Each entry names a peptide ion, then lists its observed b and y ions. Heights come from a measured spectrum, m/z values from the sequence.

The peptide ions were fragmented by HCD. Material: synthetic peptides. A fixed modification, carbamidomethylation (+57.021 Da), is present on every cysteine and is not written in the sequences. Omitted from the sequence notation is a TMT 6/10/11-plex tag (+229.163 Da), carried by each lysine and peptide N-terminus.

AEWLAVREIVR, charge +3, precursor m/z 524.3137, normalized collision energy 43
- [175.1190, 100] <y1>
- [274.1874, 9] <y2>
- [301.2073, 17] <b1>
- [336.7112, 2] <y5²⁺>
- [386.2454, 3] <y6²⁺>
- [387.2714, 22] <y3>
- [421.7640, 5] <y7²⁺>
- [430.2499, 89] <b2>
- [478.3060, 5] <y8²⁺>
- [516.3140, 25] <y4>
- [528.3136, 23] <b7²⁺>
- [571.3456, 30] <y9²⁺>
- [592.8349, 42] <b8²⁺>
- [616.3292, 75] <b3>
- [635.8669, 20] <y10²⁺>
- [649.3770, 18] <b9²⁺>
- [672.4152, 3] <y5>
- [698.9111, 11] <b10²⁺>
- [729.4133, 29] <b4>
- [771.4835, 1] <y6>
- [800.4504, 22] <b5>
- [842.5207, 2] <y7>
- [899.5188, 4] <b6>

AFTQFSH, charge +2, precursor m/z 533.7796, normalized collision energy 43
- [156.0768, 100] <y1>
- [243.1088, 26] <y2>
- [301.2073, 34] <b1>
- [390.1772, 2] <y3>
- [448.2757, 34] <b2>
- [549.3234, 35] <b3>
- [677.3820, 37] <b4>
- [824.4504, 6] <b5>
- [911.4824, 2] <b6>

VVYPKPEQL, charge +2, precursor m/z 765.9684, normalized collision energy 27
- [329.2386, 100] <b1>
- [428.3070, 100] <b2>
- [523.3442, 50] <b5²⁺>
- [591.3704, 100] <b3>
- [636.3918, 50] <b7²⁺>
- [700.4211, 50] <b8²⁺>
- [940.5665, 50] <y6>

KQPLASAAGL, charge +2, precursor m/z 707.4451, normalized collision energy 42
- [132.1019, 11] <y1>
- [189.1234, 17] <y2>
- [260.1605, 4] <y3>
- [498.8340, 93] <b5²⁺>
- [542.3500, 100] <b6²⁺>
- [577.8685, 26] <b7²⁺>
- [587.4281, 24] <b1>
- [602.3508, 3] <y7>
- [613.3871, 9] <b8²⁺>
- [641.8978, 3] <b9²⁺>
- [715.4867, 20] <b2>
- [812.5394, 3] <b3>
- [925.6235, 5] <b4>
- [996.6606, 4] <b5>
- [1083.6926, 3] <b6>
- [1154.7297, 1] <b7>

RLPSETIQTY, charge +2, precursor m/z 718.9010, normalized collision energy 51
- [182.0812, 62] <y1>
- [283.1288, 9] <y2>
- [386.2713, 100] <b1>
- [406.7450, 45] <b5²⁺>
- [457.2689, 7] <b6²⁺>
- [499.3554, 13] <b2>
- [596.4081, 3] <b3>
- [628.3640, 5] <b9²⁺>
- [683.4402, 13] <b4>
- [812.4828, 47] <b5>
- [913.5305, 9] <b6>

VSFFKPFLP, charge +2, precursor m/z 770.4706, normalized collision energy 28
- [329.2386, 7] <b1>
- [416.2707, 2] <b2>
- [473.2758, 3] <y4>
- [534.3363, 14] <b5²⁺>
- [563.3391, 2] <b3>
- [656.3969, 22] <b7²⁺>
- [710.4075, 2] <b4>
- [712.9390, 100] <b8²⁺>
- [830.5338, 2] <y5>
- [977.6022, 2] <y6>
- [1067.6654, 4] <b5>
- [1211.7026, 4] <y8>
- [1311.7865, 1] <b7>

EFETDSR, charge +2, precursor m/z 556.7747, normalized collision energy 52
- [175.1190, 39] <y1>
- [262.1510, 100] <y2>
- [359.2128, 30] <b1>
- [478.2256, 1] <y4>
- [506.2812, 14] <b2>
- [635.3238, 9] <b3>
- [754.3366, 1] <y6>
- [851.3984, 4] <b5>

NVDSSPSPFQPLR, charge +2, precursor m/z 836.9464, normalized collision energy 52
- [175.1190, 68] <y1>
- [288.2030, 3] <y2>
- [344.2131, 100] <b1>
- [385.2558, 18] <y3>
- [443.2816, 28] <b2>
- [513.3143, 3] <y4>
- [558.3085, 92] <b3>
- [645.3405, 34] <b4>
- [660.3828, 3] <y5>
- [732.3726, 27] <b5>
- [757.4355, 5] <y6>
- [829.4253, 2] <b6>
- [916.4573, 6] <b7>

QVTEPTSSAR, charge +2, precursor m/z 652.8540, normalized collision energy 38
- [175.1190, 65] <y1>
- [246.1561, 8] <y2>
- [333.1881, 5] <y3>
- [358.2288, 78] <b1>
- [420.2201, 6] <y4>
- [457.2972, 37] <b2>
- [521.2678, 6] <y5>
- [558.3448, 26] <b3>
- [618.3206, 91] <y6>
- [687.3875, 100] <b4>
- [747.3632, 12] <y7>
- [784.4402, 4] <b5>
- [848.4108, 41] <y8>
- [885.4879, 10] <b6>
- [947.4792, 43] <y9>
- [972.5200, 10] <b7>
- [1130.5891, 10] <b9>

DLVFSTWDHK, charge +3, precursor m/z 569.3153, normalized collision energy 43
- [257.1710, 46] <y2²⁺>
- [314.6844, 10] <y3²⁺>
- [345.1971, 62] <b1>
- [376.2757, 100] <y1>
- [407.7241, 3] <y4²⁺>
- [458.2812, 92] <b2>
- [513.3347, 68] <y2>
- [557.3496, 88] <b3>
- [628.3616, 18] <y3>
- [704.4180, 22] <b4>
- [791.4501, 11] <b5>
- [814.4409, 4] <y4>
- [892.4977, 3] <b6>
- [915.4886, 1] <y5>
- [1193.6040, 1] <b8>

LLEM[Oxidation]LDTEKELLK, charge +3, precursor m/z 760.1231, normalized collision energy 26
- [343.2543, 12] <b1>
- [376.2757, 10] <y1>
- [456.3383, 7] <b2>
- [489.3598, 7] <y2>
- [544.8758, 24] <y5²⁺>
- [585.3809, 7] <b3>
- [602.4438, 7] <y3>
- [609.3971, 5] <y6²⁺>
- [659.9210, 100] <y7²⁺>
- [717.4344, 7] <y8²⁺>
- [731.4865, 5] <y4>
- [773.9764, 5] <y9²⁺>
- [774.4414, 15] <b9²⁺>
- [838.9627, 15] <b10²⁺>
- [847.4941, 17] <y10²⁺>
- [895.5047, 20] <b11²⁺>
- [912.0154, 10] <y11²⁺>
- [952.0468, 17] <b12²⁺>
- [960.5273, 34] <b6>
- [968.5575, 22] <y12²⁺>
- [1190.6176, 5] <b8>